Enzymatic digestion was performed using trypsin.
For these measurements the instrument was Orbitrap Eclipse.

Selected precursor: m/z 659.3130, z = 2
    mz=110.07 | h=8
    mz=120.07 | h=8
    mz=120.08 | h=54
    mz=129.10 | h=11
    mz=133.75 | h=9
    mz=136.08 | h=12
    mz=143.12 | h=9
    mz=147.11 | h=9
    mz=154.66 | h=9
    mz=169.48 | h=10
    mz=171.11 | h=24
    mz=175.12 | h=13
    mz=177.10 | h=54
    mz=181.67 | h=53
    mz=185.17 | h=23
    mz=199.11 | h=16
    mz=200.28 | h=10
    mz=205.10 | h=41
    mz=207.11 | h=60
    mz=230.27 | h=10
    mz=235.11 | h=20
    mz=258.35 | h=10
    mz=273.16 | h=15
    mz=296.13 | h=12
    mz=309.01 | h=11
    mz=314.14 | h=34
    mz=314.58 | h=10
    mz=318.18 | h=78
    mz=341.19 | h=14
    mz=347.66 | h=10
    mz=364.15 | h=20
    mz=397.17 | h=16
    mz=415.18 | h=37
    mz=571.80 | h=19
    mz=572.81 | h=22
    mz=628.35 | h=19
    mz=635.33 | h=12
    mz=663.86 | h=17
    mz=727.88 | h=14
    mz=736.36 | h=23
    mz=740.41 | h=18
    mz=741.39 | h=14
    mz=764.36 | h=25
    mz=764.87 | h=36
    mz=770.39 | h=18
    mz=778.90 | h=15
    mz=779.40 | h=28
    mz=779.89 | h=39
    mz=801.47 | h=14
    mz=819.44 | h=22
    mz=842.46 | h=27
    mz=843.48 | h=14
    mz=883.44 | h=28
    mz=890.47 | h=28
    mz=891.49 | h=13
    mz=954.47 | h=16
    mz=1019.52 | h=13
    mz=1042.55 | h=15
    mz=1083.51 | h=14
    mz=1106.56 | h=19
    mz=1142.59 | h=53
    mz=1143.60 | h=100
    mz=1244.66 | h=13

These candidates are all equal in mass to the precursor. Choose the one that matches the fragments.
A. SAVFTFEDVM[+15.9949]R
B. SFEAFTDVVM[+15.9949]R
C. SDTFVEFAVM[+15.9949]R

B = SFEAFTDVVM[+15.9949]R. The counts of b and y ions that match are 1 for A, 7 for B and 1 for C.

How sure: confident
Ions assigned:
mz,ion
120.08,imm F
175.12,y_1+
207.11,a_2+
235.11,b_2+
364.15,b_3+
736.36,y_6+
883.44,y_7+
890.47,y_8-CH4SO+
954.47,y_8+
1019.52,y_9-CH4SO+
1083.51,y_9+